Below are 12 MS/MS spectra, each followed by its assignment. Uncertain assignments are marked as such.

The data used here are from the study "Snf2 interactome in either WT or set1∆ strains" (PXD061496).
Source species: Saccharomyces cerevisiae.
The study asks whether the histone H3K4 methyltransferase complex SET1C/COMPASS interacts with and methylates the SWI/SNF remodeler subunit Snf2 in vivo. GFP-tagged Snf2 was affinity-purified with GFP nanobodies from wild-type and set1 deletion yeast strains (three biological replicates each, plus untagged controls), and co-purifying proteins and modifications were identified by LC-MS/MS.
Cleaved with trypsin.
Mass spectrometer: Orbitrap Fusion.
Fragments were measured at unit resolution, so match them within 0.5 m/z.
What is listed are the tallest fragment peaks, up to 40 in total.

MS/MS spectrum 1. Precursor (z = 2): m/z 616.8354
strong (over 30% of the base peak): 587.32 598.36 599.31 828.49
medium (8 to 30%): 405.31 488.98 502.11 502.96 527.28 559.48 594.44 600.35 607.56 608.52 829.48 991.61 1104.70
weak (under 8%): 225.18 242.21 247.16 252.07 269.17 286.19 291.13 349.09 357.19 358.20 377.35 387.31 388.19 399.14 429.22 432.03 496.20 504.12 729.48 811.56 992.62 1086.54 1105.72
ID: KIYPQVGE(cam)NK [likely]
Neutral mass: 1231.656 Da
Explained peaks:
225.18 → b2-NH3
242.21 → b2
377.35 → a3
387.31 → b3-H2O
405.31 → b3
429.22 → y3-H2O
496.20 → y8++
502.11 → b4
607.56 → precursor-H2O++
729.48 → b6
811.56 → y7-NH3
828.49 → y7
829.48 → y7 isotope
991.61 → y8
992.62 → y8 isotope
1104.70 → y9
1105.72 → y9 isotope

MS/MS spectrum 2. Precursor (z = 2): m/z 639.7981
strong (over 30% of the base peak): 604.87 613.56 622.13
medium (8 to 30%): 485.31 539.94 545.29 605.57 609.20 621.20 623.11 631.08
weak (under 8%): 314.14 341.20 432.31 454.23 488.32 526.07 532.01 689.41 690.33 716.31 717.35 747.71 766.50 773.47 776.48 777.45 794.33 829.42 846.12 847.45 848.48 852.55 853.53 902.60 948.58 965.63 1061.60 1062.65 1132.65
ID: ESC(cam)EDILD(cam)LK [possible]
Neutral mass: 1277.582 Da
Explained peaks:
432.31 → y3
488.32 → b4-H2O
532.01 → y8++
545.29 → y4
621.20 → b5
631.08 → precursor-H2O++
716.31 → b6-H2O
773.47 → y6
829.42 → b7-H2O
847.45 → b7
848.48 → b7 isotope
902.60 → y7

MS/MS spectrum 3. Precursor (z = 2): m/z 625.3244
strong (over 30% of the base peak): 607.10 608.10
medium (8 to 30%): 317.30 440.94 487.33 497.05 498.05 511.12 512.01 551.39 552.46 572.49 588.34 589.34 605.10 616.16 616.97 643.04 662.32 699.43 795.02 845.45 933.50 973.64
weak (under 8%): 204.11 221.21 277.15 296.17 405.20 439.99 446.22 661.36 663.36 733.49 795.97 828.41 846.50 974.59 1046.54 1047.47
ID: AGFEIS(fo)VEKGGK [probable]
Neutral mass: 1248.634 Da
Explained peaks:
204.11 → y2
405.20 → b4
616.16 → precursor-H2O++
828.41 → y8-NH3
845.45 → y8
846.50 → y8 isotope
1046.54 → b10
1047.47 → b10 isotope

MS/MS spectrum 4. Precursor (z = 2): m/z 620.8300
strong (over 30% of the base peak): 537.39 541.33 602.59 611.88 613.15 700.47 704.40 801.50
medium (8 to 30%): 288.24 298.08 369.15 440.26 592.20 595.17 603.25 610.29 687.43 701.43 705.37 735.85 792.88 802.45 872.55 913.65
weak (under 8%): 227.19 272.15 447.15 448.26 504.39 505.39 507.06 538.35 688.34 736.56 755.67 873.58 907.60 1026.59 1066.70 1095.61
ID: (fo)-TPAAATSPIDIR [likely]; alternatively T(fo)PAAATSPIDIR [unlikely]
Neutral mass: 1239.645 Da
Explained peaks for the first candidate:
227.19 → b2
288.24 → y2
298.08 → b3
369.15 → b4
440.26 → b5
541.33 → b6
610.29 → b7-H2O
611.88 → precursor-H2O++
700.47 → y6
701.43 → y6 isotope
801.50 → y7
802.45 → y7 isotope
872.55 → y8
873.58 → y8 isotope
1066.70 → b11

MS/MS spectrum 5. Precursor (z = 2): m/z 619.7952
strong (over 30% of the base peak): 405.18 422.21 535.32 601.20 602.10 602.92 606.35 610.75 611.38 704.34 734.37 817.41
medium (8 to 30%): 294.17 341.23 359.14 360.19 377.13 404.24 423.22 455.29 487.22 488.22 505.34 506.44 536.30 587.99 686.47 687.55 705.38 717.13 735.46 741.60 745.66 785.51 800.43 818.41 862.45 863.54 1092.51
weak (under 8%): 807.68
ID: (fo)-NSFQQALQM(ox)K [likely]; alternatively NS(fo)FQQALQM(ox)K [unlikely]
Neutral mass: 1237.576 Da
Explained peaks for the first candidate:
294.17 → y2
359.14 → b3-H2O
377.13 → b3
404.24 → y3-H2O
405.18 → y3-NH3
422.21 → y3
423.22 → y3 isotope
487.22 → b4-H2O
505.34 → b4 or y8++
535.32 → y4
536.30 → y4 isotope
606.35 → y5
610.75 → precursor-H2O++
704.34 → b6
705.38 → b6 isotope
734.37 → y6
735.46 → y6 isotope
800.43 → b7-NH3
817.41 → b7
818.41 → b7 isotope
862.45 → y7
863.54 → y7 isotope
1092.51 → b9

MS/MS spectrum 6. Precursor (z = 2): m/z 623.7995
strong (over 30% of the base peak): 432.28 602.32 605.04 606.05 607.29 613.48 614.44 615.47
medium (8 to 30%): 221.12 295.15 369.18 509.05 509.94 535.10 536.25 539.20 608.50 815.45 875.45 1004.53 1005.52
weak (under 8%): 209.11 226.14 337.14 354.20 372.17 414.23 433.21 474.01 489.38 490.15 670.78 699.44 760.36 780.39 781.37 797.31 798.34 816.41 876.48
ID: NKEN(deam)DNVPSTK [confident]
Neutral mass: 1245.584 Da
Explained peaks:
226.14 → b2-NH3
354.20 → b3-H2O
372.17 → b3
414.23 → y4-H2O
432.28 → y4
433.21 → y4 isotope
602.32 → b5
614.44 → precursor-H2O++
699.44 → b6-NH3
760.36 → y7
797.31 → b7-H2O
798.34 → b7-NH3
815.45 → b7
816.41 → b7 isotope
875.45 → y8
876.48 → y8 isotope
1004.53 → y9
1005.52 → y9 isotope

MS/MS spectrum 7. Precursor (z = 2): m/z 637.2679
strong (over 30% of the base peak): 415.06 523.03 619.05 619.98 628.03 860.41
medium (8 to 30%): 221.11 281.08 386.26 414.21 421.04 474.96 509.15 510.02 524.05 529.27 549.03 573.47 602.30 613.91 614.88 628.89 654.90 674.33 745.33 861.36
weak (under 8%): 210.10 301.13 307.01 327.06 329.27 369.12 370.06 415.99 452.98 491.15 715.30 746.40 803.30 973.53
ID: GENIDADN(deam)DGPR [probable]
Neutral mass: 1272.521 Da
Explained peaks:
301.13 → b3
329.27 → y3
386.26 → a4
414.21 → b4
529.27 → b5
628.03 → precursor-H2O++
674.33 → y6
715.30 → b7
745.33 → y7
746.40 → y7 isotope
860.41 → y8
861.36 → y8 isotope
973.53 → y9

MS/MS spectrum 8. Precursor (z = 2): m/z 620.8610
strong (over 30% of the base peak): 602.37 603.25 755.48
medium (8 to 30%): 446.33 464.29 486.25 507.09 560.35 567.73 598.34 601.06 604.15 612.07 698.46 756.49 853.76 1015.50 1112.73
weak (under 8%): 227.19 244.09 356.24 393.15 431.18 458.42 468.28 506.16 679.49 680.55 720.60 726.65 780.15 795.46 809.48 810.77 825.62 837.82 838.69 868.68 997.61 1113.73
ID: KDEIPVLLE(cam)K [likely]
Neutral mass: 1239.707 Da
Explained peaks:
227.19 → b2-NH3
244.09 → b2
356.24 → b3-NH3
446.33 → y3
458.42 → a4
468.28 → b4-H2O
486.25 → b4
612.07 → precursor-H2O++
755.48 → y6
756.49 → y6 isotope
795.46 → b7
868.68 → y7
997.61 → y8
1112.73 → y9
1113.73 → y9 isotope

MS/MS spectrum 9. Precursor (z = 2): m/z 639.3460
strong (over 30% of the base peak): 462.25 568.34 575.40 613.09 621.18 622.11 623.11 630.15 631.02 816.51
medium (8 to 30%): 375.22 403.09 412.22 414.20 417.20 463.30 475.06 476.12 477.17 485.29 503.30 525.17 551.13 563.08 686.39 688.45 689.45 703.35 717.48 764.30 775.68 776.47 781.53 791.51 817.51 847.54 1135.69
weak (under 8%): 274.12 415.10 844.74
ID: AAN(deam)GFQLISTVR [possible]; alternatively AANGFQ(deam)LISTVR [unlikely]
Neutral mass: 1276.677 Da
Explained peaks for the first candidate:
274.12 → y2
375.22 → y3
462.25 → y4 or b5
568.34 → y10++
575.40 → y5
630.15 → precursor-H2O++
686.39 → b7-NH3
688.45 → y6
689.45 → y6 isotope
703.35 → b7
816.51 → y7
817.51 → y7 isotope
1135.69 → y10

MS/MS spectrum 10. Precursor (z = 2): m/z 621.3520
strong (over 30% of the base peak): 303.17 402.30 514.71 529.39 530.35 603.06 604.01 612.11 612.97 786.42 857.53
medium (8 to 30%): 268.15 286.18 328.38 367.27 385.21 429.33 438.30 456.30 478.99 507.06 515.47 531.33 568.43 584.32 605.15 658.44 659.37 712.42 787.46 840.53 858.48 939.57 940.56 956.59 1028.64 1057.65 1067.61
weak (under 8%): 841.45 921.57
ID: AITVAQQQVQR [confident]
Neutral mass: 1240.689 Da
Explained peaks:
268.15 → b3-H2O
286.18 → b3
303.17 → y2
367.27 → b4-H2O
385.21 → b4
402.30 → y3
429.33 → y7++
438.30 → b5-H2O
456.30 → b5
478.99 → y8++
529.39 → y9++
530.35 → y4
531.33 → y4 isotope
584.32 → b6
612.11 → precursor-H2O++
658.44 → y5
659.37 → y5 isotope
712.42 → b7
786.42 → y6
787.46 → y6 isotope
840.53 → b8
841.45 → b8 isotope
857.53 → y7
858.48 → y7 isotope
921.57 → b9-H2O
939.57 → b9
940.56 → b9 isotope
956.59 → y8
1057.65 → y9
1067.61 → b10

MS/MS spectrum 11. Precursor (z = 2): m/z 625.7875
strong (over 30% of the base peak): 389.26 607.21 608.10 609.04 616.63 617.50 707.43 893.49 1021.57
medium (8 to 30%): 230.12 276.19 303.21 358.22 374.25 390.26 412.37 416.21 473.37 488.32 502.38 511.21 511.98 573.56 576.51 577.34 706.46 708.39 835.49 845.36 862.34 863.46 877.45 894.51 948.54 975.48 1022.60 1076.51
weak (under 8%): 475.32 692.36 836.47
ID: NDE(cam)EM(ox)AVLTR [likely]
Neutral mass: 1249.560 Da
Explained peaks:
230.12 → b2
276.19 → y2
389.26 → y3
390.26 → y3 isotope
416.21 → b3
488.32 → y4
502.38 → y8-H2O++
511.21 → y8++
616.63 → precursor-H2O++
692.36 → b5
706.46 → y6
835.49 → y7
836.47 → y7 isotope
845.36 → b7-NH3
862.34 → b7
863.46 → b7 isotope
975.48 → b8
1021.57 → y8
1022.60 → y8 isotope
1076.51 → b9

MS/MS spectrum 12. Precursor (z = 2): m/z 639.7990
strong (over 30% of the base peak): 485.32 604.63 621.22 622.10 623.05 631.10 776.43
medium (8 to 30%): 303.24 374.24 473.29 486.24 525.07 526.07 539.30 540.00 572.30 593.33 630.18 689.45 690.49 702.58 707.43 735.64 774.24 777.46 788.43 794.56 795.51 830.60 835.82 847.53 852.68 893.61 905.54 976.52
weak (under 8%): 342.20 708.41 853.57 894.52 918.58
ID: (fo)-TQQWSM(ox)VAQR [likely]; alternatively T(fo)QQWSM(ox)VAQR [unlikely]
Neutral mass: 1277.583 Da
Explained peaks for the first candidate:
303.24 → y2
374.24 → y3
473.29 → y4
572.30 → b4
631.10 → precursor-H2O++
689.45 → y6-H2O
707.43 → y6
708.41 → y6 isotope
788.43 → b6-H2O
893.61 → y7
894.52 → y7 isotope
905.54 → b7
976.52 → b8